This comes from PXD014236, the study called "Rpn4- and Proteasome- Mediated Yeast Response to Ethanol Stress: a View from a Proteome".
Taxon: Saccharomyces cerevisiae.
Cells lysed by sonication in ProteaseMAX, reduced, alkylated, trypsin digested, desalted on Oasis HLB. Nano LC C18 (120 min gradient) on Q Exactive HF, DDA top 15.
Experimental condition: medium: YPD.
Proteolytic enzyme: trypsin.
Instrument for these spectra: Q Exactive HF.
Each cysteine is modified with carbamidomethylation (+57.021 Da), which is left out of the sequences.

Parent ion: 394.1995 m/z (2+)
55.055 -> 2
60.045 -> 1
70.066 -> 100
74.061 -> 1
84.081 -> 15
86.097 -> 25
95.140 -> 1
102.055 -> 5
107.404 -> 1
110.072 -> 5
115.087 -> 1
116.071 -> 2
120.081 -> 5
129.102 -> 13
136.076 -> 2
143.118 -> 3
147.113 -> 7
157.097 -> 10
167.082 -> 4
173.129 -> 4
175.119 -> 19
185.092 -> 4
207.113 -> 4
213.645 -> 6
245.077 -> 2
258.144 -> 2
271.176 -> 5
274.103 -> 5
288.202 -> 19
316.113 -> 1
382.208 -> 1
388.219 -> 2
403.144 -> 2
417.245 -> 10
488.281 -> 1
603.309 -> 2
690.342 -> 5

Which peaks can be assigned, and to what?
  60.045 imm. S
  70.066 imm. P
  86.097 imm. L/I
  102.055 imm. E
  157.097 a2
  167.082 b2-H2O
  175.119 y1
  185.092 b2
  245.077 DE internal
  271.176 y2-NH3
  274.103 SAD internal
  288.202 y2
  316.113 ADE internal
  403.144 SADE internal
  417.245 y3
  603.309 y5
  690.342 y6

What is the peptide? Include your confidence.
PSADELR
Assignment confidence: 98%
Not ruled out: none in contention

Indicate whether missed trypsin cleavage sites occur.
Zero.

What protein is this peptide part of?
Ribosome-associated molecular chaperone SSB2 (SSB2, P40150), residues 590 to 596 (other genes whose proteins hold it: 1).